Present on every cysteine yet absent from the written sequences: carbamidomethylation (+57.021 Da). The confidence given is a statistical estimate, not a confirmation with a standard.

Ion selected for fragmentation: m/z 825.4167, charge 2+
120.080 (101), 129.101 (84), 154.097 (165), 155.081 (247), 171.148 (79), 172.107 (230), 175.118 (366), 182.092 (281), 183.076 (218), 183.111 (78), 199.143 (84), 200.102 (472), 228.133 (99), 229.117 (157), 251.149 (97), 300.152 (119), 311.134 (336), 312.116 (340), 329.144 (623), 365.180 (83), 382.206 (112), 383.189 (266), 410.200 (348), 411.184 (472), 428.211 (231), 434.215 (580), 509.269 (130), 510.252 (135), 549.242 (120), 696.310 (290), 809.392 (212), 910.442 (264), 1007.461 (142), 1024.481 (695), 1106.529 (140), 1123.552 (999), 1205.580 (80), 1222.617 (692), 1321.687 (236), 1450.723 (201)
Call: QAEVVVNTIFDCVR
Estimated probability: 99%
Also possible: none in contention
Chemical formula: C71H116N20O23S
Calculated monoisotopic mass: 1648.8243 Da
Precursor error: -3.3 ppm
Intensity explained: 88%
Cleavages seen: 11 of 13
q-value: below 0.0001
From protein: Integration host factor (IHF), DNA-binding protein, beta subunit (ihfB, A0A0K2G866)
Labelled peaks:
120.08 imm F
171.15 VV-CO internal
172.11 a2+
175.12 y1+
182.09 b2-H2O+
183.08 b2-NH3+
199.14 VV internal
200.10 b2+
229.12 EV internal
300.15 AEV internal
311.13 b3-H2O+
312.12 b3-NH3+
329.14 b3+
410.20 b4-H2O+
411.18 b4-NH3+
428.21 b4+
434.22 y3+
509.27 b5-H2O+
510.25 b5-NH3+
549.24 y4+
696.31 y5+
809.39 y6+
910.44 y7+
1007.46 y8-NH3+
1024.48 y8+
1106.53 y9-NH3+
1123.55 y9+
1222.62 y10+
1321.69 y11+
1450.72 y12+

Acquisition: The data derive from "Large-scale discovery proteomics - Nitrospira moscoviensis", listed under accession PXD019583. In terms of species, the sample is from Nitrospira moscoviensis. Protease for the digest: trypsin. Run on Q Exactive.